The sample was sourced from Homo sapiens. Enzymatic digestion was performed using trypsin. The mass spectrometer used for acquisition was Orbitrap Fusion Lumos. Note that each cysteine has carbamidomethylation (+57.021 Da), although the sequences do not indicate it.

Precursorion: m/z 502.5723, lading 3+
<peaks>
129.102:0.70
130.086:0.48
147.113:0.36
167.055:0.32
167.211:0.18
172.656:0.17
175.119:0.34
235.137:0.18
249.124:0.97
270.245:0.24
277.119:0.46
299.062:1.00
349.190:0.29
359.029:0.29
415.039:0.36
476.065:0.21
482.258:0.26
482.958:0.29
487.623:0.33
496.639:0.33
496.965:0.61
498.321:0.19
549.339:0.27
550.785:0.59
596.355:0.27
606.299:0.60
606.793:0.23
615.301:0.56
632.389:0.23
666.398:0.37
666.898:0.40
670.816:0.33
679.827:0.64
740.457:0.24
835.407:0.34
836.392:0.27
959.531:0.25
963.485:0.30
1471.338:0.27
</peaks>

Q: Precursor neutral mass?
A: The m/z less the proton mass (1.00728), all multiplied by 3, is 1504.695 Da.

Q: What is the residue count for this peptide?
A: The peptide is 12 residues long.

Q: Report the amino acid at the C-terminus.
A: K (lysine).

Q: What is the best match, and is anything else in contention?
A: FEEHKNEKDMAK
P(correct): 99%
Runners-up: none in contention

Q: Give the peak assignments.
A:
  147.113 y1
  349.190 y3
  835.407 y7
  963.485 y8
  482.258 y8^2+
  550.785 y9^2+
  615.301 y10^2+
  679.827 y11^2+
  277.119 b2
  129.102 y1-H2O
  130.086 y1-NH3
  606.299 y10-H2O^2+
  606.793 y10-NH3^2+
  670.816 y11-H2O^2+
  249.124 a2

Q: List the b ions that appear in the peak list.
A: b2.

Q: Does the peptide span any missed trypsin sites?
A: 2 (after K5 and K8).